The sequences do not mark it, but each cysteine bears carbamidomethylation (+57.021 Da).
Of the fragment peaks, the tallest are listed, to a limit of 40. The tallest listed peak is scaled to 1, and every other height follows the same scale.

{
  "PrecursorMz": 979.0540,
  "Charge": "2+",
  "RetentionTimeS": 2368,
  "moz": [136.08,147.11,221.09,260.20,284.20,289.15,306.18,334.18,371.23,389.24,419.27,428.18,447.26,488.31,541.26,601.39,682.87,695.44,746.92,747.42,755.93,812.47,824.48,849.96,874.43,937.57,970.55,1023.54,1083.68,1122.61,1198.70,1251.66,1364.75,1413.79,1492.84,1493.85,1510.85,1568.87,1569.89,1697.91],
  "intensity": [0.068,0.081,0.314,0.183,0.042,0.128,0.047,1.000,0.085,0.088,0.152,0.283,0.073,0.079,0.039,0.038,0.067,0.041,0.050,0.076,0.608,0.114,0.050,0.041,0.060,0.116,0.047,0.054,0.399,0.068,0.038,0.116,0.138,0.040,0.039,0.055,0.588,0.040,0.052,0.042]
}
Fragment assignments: 147.11 [y1] | 260.20 [y2] | 389.24 [y3] | 488.31 [y4] | 601.39 [y5] | 1083.68 [y9] | 1198.70 [y10] | 1413.79 [y12] | 1510.85 [y13] | 755.93 [y13 2+] | 812.47 [y14 2+] | 221.09 [b2] | 334.18 [b3] | 447.26 [b4] | 874.43 [b8] | 1568.87 [b14] | 1697.91 [b15] | 371.23 [y3-H2O] | 1492.84 [y13-H2O] | 746.92 [y13-H2O 2+] | 306.18 [a3] | 419.27 [a4] | 970.55 [precursor-NH3 2+] | 284.20 [internal GLL] | 428.18 [internal PTND] | 695.44 [internal PKKEIV] | 136.08 [Imm-Y] | 747.42 [y13-H2O 2+ isotope] | 1493.85 [y13-H2O isotope] | 1569.89 [b14 isotope]
First choice: YGLLPTNDPKKEIVELK (prob. 99%)
Modifications: none
Precursor mass error: +0.1 ppm
Bond coverage: 11 of 16
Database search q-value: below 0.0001

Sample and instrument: The sample under study is from Caulobacter vibrioides. Experimental condition: strain: NA1000 derivative; material: cells; extract: anti-FLAG co-immunoprecipitation after formaldehyde crosslinking. Digest: trypsin. The instrument was Q Exactive Plus, and the fragmentation method was HCD.